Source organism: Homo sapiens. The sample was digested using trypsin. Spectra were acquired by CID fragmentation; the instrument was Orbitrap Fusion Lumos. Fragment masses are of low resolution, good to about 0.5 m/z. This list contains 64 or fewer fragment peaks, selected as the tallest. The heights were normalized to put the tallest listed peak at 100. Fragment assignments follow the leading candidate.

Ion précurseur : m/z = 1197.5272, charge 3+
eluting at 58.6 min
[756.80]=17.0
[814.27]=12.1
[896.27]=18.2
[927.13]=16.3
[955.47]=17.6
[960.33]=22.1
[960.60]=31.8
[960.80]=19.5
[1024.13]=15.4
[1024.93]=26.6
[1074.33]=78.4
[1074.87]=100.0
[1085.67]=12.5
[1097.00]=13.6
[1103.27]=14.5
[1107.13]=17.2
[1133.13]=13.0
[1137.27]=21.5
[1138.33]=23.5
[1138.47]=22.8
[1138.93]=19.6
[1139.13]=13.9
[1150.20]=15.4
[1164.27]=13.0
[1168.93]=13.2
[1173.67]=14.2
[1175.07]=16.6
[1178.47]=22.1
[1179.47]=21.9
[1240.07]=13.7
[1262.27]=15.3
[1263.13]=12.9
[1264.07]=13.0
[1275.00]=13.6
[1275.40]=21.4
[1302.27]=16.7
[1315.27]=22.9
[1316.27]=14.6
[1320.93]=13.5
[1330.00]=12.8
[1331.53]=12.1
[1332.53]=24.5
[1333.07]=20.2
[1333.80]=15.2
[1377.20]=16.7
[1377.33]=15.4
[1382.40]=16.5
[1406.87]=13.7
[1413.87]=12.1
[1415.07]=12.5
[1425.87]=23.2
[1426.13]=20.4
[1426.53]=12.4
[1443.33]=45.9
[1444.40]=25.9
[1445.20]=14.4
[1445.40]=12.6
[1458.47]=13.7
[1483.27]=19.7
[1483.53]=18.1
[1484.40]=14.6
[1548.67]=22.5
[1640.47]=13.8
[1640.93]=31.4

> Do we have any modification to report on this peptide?
Yes. Modification entry: a TMTpro tag on the N-terminus, oxidation on M3 and a TMTpro tag on K8.

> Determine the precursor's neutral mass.
3589.560 Da, which is the difference m/z − 1.00728 multiplied by 3.

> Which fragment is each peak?
y(8) = 927.13, y(12) = 1315.27, y(14) = 1443.33, y(21) 2+ = 1320.93, y(22) 2+ = 1377.20, b(11) 2+ = 960.60, b(13) 2+ = 1074.87, b(14) 2+ = 1103.27, b(15) 2+ = 1138.47, b(18) 2+ = 1275.40, b(19) 2+ = 1332.53, b(21) 2+ = 1425.87, b(22) 2+ = 1483.27, b(25) 2+ = 1640.93, y(12) isotope = 1316.27, y(14) isotope = 1444.40

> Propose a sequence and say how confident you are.
[+304.2071]-EDM[+15.9949]AALEK[+304.2071]DYEEVGADSADGEDEGEEY
Reliability: 0.99
Runners-up: n/a